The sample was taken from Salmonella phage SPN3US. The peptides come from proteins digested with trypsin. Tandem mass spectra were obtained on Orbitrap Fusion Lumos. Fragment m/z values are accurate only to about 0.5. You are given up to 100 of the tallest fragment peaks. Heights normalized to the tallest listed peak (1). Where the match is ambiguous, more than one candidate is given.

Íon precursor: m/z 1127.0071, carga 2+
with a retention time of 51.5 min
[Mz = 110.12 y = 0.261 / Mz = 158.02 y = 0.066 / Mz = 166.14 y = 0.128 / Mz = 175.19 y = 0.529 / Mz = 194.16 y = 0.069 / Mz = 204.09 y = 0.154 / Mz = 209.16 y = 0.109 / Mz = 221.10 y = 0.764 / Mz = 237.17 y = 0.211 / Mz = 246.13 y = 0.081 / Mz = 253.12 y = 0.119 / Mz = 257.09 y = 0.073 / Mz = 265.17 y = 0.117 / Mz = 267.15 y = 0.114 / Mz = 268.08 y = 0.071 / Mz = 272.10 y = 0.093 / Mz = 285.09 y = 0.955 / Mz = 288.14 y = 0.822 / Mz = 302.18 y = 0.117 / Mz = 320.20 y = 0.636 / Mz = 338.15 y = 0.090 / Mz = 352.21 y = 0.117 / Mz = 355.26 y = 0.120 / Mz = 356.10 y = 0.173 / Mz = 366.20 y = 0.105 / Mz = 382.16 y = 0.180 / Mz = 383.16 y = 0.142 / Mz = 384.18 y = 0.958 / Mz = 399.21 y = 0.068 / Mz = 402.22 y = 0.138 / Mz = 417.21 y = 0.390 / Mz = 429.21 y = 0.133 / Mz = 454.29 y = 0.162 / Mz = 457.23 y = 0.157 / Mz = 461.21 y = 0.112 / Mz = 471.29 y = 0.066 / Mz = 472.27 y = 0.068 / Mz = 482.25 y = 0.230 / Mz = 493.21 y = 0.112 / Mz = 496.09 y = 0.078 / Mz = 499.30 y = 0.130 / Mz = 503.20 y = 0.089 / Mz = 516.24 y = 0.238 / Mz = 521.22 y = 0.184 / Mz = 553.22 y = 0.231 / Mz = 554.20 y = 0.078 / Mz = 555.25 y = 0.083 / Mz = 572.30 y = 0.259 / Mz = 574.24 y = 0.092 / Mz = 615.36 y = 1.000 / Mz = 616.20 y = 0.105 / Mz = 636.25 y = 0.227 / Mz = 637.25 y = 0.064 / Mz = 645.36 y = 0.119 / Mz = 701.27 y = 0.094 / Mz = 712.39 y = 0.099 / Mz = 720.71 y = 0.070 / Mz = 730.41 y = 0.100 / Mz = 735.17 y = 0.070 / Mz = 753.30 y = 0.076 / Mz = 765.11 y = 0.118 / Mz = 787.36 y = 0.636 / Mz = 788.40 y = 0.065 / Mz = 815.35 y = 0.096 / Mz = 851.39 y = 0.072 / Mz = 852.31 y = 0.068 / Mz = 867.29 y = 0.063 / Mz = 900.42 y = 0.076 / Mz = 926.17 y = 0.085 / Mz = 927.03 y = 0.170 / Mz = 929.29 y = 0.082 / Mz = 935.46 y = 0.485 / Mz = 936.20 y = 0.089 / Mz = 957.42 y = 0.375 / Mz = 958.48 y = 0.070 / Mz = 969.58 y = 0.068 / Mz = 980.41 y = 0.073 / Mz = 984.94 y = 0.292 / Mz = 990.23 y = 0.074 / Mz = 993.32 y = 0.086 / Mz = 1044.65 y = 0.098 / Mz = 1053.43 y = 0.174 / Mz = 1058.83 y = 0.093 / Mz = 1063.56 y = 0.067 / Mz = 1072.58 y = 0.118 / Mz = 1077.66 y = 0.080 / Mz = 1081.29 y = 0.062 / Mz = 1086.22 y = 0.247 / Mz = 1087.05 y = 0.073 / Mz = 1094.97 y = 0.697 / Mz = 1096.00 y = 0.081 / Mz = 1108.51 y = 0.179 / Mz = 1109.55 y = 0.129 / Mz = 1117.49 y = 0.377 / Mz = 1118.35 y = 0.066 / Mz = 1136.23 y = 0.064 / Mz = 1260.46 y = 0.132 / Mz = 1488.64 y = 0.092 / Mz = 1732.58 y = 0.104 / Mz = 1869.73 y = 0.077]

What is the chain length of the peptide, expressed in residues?
It contains 19 residues.

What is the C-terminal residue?
Arginine, symbol R.

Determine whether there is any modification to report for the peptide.
Yes, namely oxidation on M1, methylation on E9 and carbamidomethylation on C10.

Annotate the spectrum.
110.12 → imm(H)
158.02 → y1-NH3
175.19 → y1
257.09 → a2
267.15 → b2-H2O
285.09 → b2
288.14 → y2
356.10 → a3
366.20 → b3-H2O
384.18 → b3
399.21 → y3-H2O
417.21 → y3
493.21 → a4
499.30 → y4-NH3
503.20 → b4-H2O
516.24 → y4
521.22 → b4
615.36 → y5
616.20 → y5 M+1
636.25 → b5
637.25 → b5 M+1
712.39 → y6-H2O
730.41 → y6
787.36 → y7
788.40 → y7 M+1
851.39 → a7
900.42 → y8
935.46 → y16²⁺
957.42 → y9
958.48 → y9 M+1
984.94 → y17²⁺
993.32 → b8
1044.65 → y18-H2O²⁺
1053.43 → y18²⁺
1117.49 → y10
1260.46 → y11
1488.64 → y13
1869.73 → y16

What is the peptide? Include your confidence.
1) M(+15.99)HVHDENNE(+14.02)C(+57.02)GIGDVVEIR (confidence 90%)

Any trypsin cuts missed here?
Count: 0.

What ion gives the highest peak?
Peak at m/z 615.36, assigned y5: the last 5 residues (VVEIR), charge 1+.

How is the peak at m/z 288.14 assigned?
The ion y2 gives the peak at m/z 288.14; it corresponds to the last 2 residues (IR), charge 1+.

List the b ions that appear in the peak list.
b2, b3, b4, b5 and b8.